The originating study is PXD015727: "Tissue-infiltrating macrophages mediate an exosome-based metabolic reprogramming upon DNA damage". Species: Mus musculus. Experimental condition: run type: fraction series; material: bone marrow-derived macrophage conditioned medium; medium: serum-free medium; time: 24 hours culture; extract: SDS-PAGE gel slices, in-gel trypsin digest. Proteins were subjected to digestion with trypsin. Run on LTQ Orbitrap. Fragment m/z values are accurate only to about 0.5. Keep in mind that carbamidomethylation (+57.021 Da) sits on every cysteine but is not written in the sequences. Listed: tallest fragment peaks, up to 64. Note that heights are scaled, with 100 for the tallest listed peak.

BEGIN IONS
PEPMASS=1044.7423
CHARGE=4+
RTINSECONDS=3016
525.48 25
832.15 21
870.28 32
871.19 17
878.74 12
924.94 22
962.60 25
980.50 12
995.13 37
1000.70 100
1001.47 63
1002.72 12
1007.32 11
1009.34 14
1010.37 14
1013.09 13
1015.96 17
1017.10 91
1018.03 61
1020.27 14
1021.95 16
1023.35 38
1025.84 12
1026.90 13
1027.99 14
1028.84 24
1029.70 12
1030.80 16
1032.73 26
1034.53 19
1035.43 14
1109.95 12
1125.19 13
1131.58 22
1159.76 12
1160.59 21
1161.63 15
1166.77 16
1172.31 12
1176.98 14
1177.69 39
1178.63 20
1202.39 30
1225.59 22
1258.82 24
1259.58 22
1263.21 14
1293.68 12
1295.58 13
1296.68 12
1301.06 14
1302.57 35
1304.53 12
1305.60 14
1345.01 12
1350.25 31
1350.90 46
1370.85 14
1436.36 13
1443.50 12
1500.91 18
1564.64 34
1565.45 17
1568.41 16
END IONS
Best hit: KFDLGQDVIDFTGHSLALYRTDDYLDQPCCETINR
Match probability: 99%
Calculated monoisotopic mass: 4174.9364 Da
Mass error: +0.9 ppm
Matched intensity: 32%
Measured neutral mass: 4174.940 Da
Residues the ladder does not order: D3-D7, V8-D10, F11-G13, Y19-D23, Y24-D26, P28-R35
Matched peaks: {"b(23) 3+": 870.28, "b(26) 3+": 1000.70, "y(25) 3+": 1015.96, "y(17) 2+": 1109.95, "y(28) 3+": 1125.19, "b(10)": 1131.58, "y(18) 2+": 1166.77, "y(9)": 1177.69, "y(9) isotope": 1178.63, "y(19) 2+": 1202.39, "y(20) 2+": 1258.82, "y(33) 3+": 1301.06, "y(21) 2+": 1302.57, "b(23) 2+": 1304.53, "y(34) 3+": 1350.25, "y(22) 2+": 1370.85, "b(27) 2+": 1564.64}